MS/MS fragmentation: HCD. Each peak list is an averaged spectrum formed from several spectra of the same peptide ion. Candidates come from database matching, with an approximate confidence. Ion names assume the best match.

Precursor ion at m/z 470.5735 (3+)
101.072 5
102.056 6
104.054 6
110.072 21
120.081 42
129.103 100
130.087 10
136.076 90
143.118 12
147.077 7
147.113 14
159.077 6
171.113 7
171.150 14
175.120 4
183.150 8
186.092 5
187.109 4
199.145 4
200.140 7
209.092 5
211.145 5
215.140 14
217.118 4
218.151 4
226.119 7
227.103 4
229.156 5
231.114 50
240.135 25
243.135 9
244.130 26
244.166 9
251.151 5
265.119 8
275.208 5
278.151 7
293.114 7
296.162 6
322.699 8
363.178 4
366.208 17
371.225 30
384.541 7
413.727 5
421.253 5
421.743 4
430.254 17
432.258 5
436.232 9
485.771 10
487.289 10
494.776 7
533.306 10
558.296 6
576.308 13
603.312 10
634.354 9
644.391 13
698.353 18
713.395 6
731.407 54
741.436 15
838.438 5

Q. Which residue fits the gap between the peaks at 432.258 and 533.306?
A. Spacing 101.048 -> threonine (T), residue mass 101.048.

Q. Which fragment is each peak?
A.
- 147.113: y1 +K
- 432.258: y3 +ER
- 533.306: y4 +T
- 634.354: y5 +T
- 731.407: y6 +P
- 366.208: y6²⁺
- 430.254: y7²⁺ +K
- 494.776: y8²⁺ +E
- 576.308: y9²⁺ +Y
- 384.541: y9³⁺
- 129.103: y1-H2O
- 130.087: y1-NH3
- 713.395: y6-H2O
- 421.253: y7-H2O²⁺
- 421.743: y7-NH3²⁺
- 485.771: y8-H2O²⁺
- 231.114: a2
- 265.119: internal YE-CO
- 293.114: internal YE
- 102.056: immonium E
- 120.081: immonium F
- 136.076: immonium Y

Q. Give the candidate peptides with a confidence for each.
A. E(-18.01)FYEKPTTERK
Reliability: firm
Alternatives: nothing close